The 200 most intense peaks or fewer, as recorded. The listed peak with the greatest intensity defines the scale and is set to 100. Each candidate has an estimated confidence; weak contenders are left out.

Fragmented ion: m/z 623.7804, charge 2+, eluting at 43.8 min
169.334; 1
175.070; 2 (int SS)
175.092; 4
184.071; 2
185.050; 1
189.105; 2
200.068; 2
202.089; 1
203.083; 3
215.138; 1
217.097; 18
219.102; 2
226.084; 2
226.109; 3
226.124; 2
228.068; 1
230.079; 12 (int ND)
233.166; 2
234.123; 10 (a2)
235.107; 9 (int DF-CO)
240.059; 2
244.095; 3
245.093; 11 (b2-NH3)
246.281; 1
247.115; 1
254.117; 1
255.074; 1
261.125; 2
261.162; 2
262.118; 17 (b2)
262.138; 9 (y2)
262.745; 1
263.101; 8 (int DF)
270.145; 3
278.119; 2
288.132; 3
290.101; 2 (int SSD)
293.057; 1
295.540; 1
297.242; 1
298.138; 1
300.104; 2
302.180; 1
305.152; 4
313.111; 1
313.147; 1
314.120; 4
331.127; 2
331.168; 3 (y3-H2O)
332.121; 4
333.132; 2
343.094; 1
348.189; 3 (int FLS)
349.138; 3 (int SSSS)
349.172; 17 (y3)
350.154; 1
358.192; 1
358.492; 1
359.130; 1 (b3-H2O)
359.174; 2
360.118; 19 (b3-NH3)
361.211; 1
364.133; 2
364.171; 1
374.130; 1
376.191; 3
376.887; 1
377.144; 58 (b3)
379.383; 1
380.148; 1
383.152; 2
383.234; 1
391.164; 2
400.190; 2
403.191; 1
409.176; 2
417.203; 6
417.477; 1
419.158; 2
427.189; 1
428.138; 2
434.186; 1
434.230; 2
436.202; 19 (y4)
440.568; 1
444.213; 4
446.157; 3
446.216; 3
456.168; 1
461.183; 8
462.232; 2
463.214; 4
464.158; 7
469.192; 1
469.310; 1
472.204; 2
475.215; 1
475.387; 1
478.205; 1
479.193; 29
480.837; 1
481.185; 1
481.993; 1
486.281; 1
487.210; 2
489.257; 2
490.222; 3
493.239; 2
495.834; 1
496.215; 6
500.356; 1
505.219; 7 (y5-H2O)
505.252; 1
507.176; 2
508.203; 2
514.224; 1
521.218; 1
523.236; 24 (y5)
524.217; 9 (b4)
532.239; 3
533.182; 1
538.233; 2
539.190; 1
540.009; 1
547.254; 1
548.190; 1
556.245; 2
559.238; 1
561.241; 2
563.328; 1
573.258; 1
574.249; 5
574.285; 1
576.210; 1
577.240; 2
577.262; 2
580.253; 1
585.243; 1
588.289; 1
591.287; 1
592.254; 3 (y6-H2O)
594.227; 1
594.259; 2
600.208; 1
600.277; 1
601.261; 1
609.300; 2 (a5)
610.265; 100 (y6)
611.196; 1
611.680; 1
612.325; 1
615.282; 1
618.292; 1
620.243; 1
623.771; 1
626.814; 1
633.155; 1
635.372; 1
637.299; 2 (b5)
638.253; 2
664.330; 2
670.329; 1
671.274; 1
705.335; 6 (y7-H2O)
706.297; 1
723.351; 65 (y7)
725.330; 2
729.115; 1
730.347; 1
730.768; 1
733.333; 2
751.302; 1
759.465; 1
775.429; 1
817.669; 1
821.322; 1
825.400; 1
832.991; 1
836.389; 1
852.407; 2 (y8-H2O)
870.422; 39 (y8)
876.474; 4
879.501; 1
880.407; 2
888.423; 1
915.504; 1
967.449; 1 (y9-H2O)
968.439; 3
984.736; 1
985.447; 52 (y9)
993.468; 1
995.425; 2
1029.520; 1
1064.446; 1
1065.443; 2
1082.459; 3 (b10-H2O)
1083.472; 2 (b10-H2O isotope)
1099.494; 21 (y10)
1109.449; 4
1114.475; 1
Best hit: FNDFLSSSSDK
Certainty: 99%
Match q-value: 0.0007; Protein match: Hydroxymethylglutaryl-CoA synthase, mitochondrial (Hmgcs2, P22791); Position in protein: 317-327; Species: Rattus norvegicus; Neutral mass: 1245.546 Da; Peptide ends: one end was not made by the enzyme

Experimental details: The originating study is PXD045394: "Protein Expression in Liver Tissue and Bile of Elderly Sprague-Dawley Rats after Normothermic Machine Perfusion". Organism of origin: Rattus norvegicus. Experimental condition: strain: Sprague-Dawley; material: liver tissue. Proteins were subjected to digestion with trypsin. The mass spectrometer used for acquisition was impact II.